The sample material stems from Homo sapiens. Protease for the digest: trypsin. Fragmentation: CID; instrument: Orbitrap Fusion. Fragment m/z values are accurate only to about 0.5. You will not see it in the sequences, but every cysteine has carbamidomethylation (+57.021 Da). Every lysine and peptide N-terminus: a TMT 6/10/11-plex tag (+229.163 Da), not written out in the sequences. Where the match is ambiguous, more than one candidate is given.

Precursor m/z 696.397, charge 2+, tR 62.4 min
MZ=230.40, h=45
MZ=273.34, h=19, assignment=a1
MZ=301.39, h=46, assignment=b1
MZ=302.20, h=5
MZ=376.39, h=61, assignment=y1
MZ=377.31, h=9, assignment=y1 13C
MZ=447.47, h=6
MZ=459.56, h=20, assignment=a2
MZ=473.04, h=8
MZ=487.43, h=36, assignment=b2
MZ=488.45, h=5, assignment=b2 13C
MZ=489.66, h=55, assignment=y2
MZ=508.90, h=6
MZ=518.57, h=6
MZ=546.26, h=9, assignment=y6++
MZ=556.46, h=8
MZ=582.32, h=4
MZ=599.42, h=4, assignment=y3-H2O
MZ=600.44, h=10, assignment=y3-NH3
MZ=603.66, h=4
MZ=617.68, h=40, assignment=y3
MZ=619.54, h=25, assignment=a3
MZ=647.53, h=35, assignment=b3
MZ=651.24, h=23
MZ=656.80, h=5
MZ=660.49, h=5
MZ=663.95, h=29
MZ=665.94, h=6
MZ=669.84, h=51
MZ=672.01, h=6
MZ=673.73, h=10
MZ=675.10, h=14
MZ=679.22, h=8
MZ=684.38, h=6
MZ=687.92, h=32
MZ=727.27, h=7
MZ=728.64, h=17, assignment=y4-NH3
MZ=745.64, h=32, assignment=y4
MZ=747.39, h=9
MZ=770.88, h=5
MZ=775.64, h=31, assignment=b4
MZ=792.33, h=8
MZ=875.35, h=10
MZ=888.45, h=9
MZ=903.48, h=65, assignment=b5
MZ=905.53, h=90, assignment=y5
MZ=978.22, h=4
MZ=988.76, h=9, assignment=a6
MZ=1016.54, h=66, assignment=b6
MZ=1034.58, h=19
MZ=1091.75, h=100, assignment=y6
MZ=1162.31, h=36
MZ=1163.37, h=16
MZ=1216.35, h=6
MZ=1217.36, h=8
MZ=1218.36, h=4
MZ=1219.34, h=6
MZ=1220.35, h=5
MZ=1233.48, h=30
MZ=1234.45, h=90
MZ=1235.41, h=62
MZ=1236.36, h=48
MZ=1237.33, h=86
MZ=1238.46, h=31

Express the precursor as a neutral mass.
The expression (m/z − 1.00728) × 2 evaluates to 1390.779 Da.

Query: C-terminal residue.
Lysine [K].

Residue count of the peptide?
7 residues.

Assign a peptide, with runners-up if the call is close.
AWCQQLK (prob. 99%)